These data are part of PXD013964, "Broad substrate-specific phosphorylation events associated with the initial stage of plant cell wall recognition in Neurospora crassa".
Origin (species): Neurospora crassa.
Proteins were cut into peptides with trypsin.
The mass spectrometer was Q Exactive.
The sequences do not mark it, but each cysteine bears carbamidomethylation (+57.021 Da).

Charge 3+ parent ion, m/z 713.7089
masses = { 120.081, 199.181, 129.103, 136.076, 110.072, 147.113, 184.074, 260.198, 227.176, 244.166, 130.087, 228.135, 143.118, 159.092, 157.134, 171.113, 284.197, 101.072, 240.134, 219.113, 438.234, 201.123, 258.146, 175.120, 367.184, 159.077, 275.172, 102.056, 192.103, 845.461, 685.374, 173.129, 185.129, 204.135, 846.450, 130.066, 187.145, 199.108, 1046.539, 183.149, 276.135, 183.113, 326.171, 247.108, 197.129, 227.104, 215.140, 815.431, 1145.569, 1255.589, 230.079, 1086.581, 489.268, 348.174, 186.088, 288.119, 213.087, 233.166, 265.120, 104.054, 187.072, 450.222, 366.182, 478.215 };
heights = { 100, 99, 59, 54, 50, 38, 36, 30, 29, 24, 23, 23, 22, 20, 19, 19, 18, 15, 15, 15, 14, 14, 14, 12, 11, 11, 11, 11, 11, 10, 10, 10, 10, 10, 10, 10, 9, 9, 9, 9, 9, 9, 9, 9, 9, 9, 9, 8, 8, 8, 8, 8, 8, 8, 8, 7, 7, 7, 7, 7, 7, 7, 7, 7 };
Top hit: LIGLSAN[Deamidated]TLGSHEGWINDIK
Estimated confidence: 0.55
Other contenders: LIGLSANTLGSHEGWINDIK selected as M+1, probability 0.25; something else, probability 0.20
Labelled peaks (first sequence): 147.113 y1, 260.198 y2, 489.268 y4, 845.461 y7, 227.176 b2, 284.197 b3, 129.103 y1-H2O, 130.087 y1-NH3, 199.181 a2, 240.134 internal-GLS-H2O, 258.146 internal-GLS, 288.119 internal-AN[Deamidated]T, 102.056 immonium E, 110.072 immonium H, 159.092 immonium W